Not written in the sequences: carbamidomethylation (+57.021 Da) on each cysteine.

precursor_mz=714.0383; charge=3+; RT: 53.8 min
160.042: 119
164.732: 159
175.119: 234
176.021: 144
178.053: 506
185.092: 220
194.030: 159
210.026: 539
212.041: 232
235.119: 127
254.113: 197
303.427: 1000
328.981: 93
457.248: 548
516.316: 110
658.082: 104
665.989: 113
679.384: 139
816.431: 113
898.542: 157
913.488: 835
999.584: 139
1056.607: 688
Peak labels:
y1 +R: 175.119
y4 +LLD: 516.316
y5 +Y: 679.384
y6 +H: 816.431
y7 +P: 913.488
y7²⁺: 457.248
b3-NH3²⁺: 185.092
Top candidate: KQEEKVEDGALPHYLLDR
Conf.: 90%
Not ruled out: none
PTMs: none
Theoretical neutral mass: 2139.0960 Da
Precursor error: -1.4 ppm
Bond coverage: 5 of 17
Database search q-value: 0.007
Source protein: Ribosome biogenesis protein NSA2 homolog (Dvir\GJ21832, B4LR27)
Position in protein: 75-92
Species: Drosophila virilis
Observed mass: 2139.093 Da

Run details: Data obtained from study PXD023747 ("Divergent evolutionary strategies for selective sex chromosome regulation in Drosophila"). Source species: Drosophila virilis. Sample details: treatment: FLAG pull-down of MSL2vir-FLAG; extract: anti-FLAG affinity purification, on-bead tryptic digest. The proteins had been digested by trypsin. Instrument = Q Exactive HF; fragmentation = HCD.